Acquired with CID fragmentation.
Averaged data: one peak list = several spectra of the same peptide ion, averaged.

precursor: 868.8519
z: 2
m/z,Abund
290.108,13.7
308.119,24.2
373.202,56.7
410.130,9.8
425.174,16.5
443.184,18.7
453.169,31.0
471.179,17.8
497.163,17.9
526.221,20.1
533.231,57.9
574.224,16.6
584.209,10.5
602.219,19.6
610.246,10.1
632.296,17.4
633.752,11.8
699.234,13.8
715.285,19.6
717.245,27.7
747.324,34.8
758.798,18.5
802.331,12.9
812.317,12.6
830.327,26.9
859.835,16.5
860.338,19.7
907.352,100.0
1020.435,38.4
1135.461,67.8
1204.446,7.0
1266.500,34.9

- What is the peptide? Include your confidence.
  GYSYMDIC(cam)DVC(cam)PEK
Confidence: 99%

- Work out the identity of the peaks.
  y3 at 373.202, y4 at 533.231, y5 at 632.296, y6 at 747.324, y7 at 907.352, y8 at 1020.435, y9 at 1135.461, y10 at 1266.500, y10^2+ at 633.752, y11^2+ at 715.285, y12^2+ at 758.798, b3 at 308.119, b4 at 471.179, b5 at 602.219, b6 at 717.245, b7 at 830.327, b10 at 1204.446, b3-H2O at 290.108, b4-H2O at 453.169, b5-H2O at 584.209, b6-H2O at 699.234, b7-H2O at 812.317, a4 at 443.184, a5 at 574.224, a7 at 802.331, precursor-H2O^2+ at 859.835, internal YMD at 410.130, internal SYMD at 497.163, precursor-H2O^2+ 13C at 860.338

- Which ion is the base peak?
  You are looking at y7 at m/z 907.352, which corresponds to the last 7 residues (CDVCPEK), charge 1+.